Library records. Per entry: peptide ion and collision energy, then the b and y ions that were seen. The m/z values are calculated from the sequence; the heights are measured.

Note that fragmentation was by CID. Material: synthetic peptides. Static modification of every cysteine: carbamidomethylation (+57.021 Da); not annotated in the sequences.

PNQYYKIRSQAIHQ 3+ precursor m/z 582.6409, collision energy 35
199.113(1) <y3^2>
212.103(6) <b2>
284.135(6) <y2>
340.162(9) <b3>
342.177(1) <y6^2>
397.219(2) <y3>
420.228(2) <y7^2>
454.237(2) <b7^2>
468.257(4) <y4>
476.770(5) <y8^2>
503.225(5) <b4>
532.288(14) <b8^2>
596.315(1) <y5>
622.349(16) <y10^2>
639.833(2) <b10^2>
666.288(5) <b5>
675.352(6) <b11^2>
683.347(4) <y6>
703.881(27) <y11^2>
731.894(46) <b12^2>
767.910(41) <y12^2>
794.383(2) <b6>
800.423(100) <b13^2>
824.931(31) <y13^2>
839.448(1) <y7>
907.467(1) <b7>
952.532(1) <y8>
1063.568(1) <b8>
1080.627(1) <y9>
1278.659(1) <b10>
1349.696(1) <b11>
1462.780(1) <b12>

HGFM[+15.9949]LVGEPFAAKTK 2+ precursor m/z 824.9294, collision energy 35
248.160(11) <y2>
342.156(8) <b3>
376.255(10) <y3>
444.208(8) <b8^2>
446.250(8) <y8^2>
447.293(13) <y4>
489.191(7) <b4>
518.330(17) <y5>
524.295(87) <y10^2>
566.268(17) <b10^2>
602.276(14) <b5>
637.305(21) <b12^2>
654.355(18) <y12^2>
701.344(51) <b6>
701.353(51) <b13^2>
727.889(35) <y13^2>
751.877(48) <b14^2>
756.400(38) <y14^2>
758.365(21) <b7>
762.451(59) <y7>
887.408(41) <b8>
891.493(22) <y8>
948.515(52) <y9>
984.461(5) <b9>
1047.583(100) <y10>
1131.529(12) <b10>
1160.667(31) <y11>
1202.566(18) <b11>
1273.603(21) <b12>
1307.703(10) <y12>
1401.698(10) <b13>
1454.771(8) <y13>
1502.746(9) <b14>
1511.793(2) <y14>

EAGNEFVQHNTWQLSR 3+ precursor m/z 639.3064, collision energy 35
201.087(1) <b2>
252.150(2) <y4^2>
262.151(7) <y2>
345.190(9) <y5^2>
372.151(1) <b4>
375.235(18) <y3>
395.714(4) <y6^2>
452.735(1) <y7^2>
501.194(1) <b5>
503.294(51) <y4>
521.265(41) <y8^2>
563.749(1) <b10^2>
585.294(50) <y9^2>
614.273(6) <b11^2>
648.262(1) <b6>
689.373(58) <y5>
707.313(3) <b12^2>
708.363(100) <y11^2>
747.331(1) <b7>
771.342(2) <b13^2>
772.884(39) <y12^2>
790.421(5) <y6>
827.884(1) <b14^2>
858.416(31) <y14^2>
871.400(1) <b15^2>
875.389(1) <b8>
893.935(1) <y15^2>
904.464(5) <y7>
1012.448(1) <b9>
1041.522(4) <y8>
1227.539(1) <b11>

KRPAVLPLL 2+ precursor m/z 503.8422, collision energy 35
227.150(1) <b4^2>
245.186(3) <y2>
285.203(6) <b2>
333.227(1) <b6^2>
342.239(60) <y3>
381.753(25) <b7^2>
382.256(6) <b3>
438.295(91) <b8^2>
453.293(1) <b4>
455.323(18) <y4>
552.362(20) <b5>
554.391(1) <y5>
665.446(100) <b6>
722.481(7) <y7>
762.498(3) <b7>
875.583(4) <b8>
878.582(1) <y8>

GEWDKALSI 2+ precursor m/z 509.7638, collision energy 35
187.071(18) <b2>
219.134(66) <y2>
332.218(7) <y3>
344.158(4) <b6^2>
373.151(9) <b3>
400.701(2) <b7^2>
403.255(8) <y4>
416.732(71) <y7^2>
444.217(35) <b8^2>
488.178(42) <b4>
531.350(7) <y5>
616.273(4) <b5>
646.377(22) <y6>
687.310(10) <b6>
800.394(100) <b7>
832.456(52) <y7>
887.426(45) <b8>
961.499(1) <y8>

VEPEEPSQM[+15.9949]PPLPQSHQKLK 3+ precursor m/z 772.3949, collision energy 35
229.118(2) <b2>
260.197(1) <y2>
326.171(1) <b3>
327.208(1) <y5^2>
455.214(1) <b4>
483.280(2) <y8^2>
516.350(1) <y4>
584.256(7) <b5>
588.348(1) <y10^2>
636.875(5) <y11^2>
653.409(1) <y5>
681.309(1) <b6>
710.392(2) <y12^2>
740.441(2) <y6>
817.938(1) <y14^2>
866.464(54) <y15^2>
868.500(1) <y7>
896.400(1) <b8>
900.417(1) <b16^2>
930.985(15) <y16^2>
964.446(1) <b17^2>
965.553(1) <y8>
995.507(3) <y17^2>
1028.494(1) <b18^2>
1044.033(100) <y18^2>
1085.036(1) <b19^2>
1140.488(1) <b10>
1175.690(1) <y10>
1237.541(1) <b11>
1272.742(1) <y11>
1350.625(1) <b12>

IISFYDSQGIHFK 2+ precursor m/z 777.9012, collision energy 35
227.175(1) <b2>
294.181(6) <y2>
314.207(4) <b3>
365.206(1) <y6^2>
431.240(16) <y3>
461.276(1) <b4>
466.235(1) <y8^2>
544.324(4) <y4>
547.767(3) <y9^2>
601.346(17) <y5>
621.301(18) <y10^2>
624.339(3) <b5>
631.314(1) <b11^2>
664.817(100) <y11^2>
704.848(1) <b12^2>
721.359(10) <y12^2>
729.404(6) <y6>
739.366(10) <b6>
816.436(28) <y7>
826.398(1) <b7>
931.463(34) <y8>
954.457(4) <b8>
1011.478(5) <b9>
1094.526(32) <y9>
1124.562(9) <b10>
1241.595(9) <y10>
1261.621(15) <b11>
1328.627(43) <y11>
1408.690(6) <b12>
1441.711(1) <y12>